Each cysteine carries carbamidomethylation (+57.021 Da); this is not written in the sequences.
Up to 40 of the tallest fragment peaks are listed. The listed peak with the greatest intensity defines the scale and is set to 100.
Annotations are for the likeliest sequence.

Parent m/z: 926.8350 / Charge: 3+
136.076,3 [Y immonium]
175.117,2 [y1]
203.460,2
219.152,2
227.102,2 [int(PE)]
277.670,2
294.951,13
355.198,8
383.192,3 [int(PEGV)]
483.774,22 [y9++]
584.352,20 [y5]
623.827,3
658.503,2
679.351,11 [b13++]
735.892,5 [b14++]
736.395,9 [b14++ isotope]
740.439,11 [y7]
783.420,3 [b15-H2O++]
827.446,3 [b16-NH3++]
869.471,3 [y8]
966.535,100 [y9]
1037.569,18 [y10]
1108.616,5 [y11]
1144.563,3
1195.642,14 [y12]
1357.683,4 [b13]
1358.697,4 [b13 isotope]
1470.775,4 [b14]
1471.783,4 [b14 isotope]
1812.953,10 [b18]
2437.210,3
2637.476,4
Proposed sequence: LTYFGVVHGPSAQLLSAAPEGVPLAQR
Posterior probability: 90%
Formula: C127H200N34O36; Error: -1.2 ppm; Bond coverage: 10 of 26; From protein: WD repeat-containing protein 54 (WDR54, Q9H977); Organism: Homo sapiens; Neutral mass: 2777.483 Da; Residues the ladder does not order: L1-Q13, G21-V22, P23-Q26

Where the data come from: Sample: Homo sapiens. Fragmentation = HCD.